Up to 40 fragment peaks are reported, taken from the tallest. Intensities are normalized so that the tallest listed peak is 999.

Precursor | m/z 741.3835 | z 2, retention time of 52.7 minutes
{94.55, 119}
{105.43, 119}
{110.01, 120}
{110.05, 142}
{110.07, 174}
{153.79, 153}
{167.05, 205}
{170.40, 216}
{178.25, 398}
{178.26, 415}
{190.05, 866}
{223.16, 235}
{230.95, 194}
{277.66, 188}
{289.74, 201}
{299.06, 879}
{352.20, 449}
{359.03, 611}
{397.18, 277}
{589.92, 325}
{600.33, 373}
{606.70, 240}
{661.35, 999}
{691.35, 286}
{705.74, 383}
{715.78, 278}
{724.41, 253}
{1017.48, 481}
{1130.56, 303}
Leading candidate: ITHISSDQPINEK
P(correct): 90%
Alternative assignments: none in contention
Precursor mass error: +0.2 ppm
Cleavages seen: 3 of 12
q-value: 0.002
Precursor neutral mass: 1480.752 Da
Labelled peaks:
110.07 immonium H
352.20 b3
600.33 y5
1017.48 y9
1130.56 y10

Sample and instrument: Sample conditions: organism: Saccharomyces cerevisiae. Digestion was done with trypsin. Fragmentation: HCD.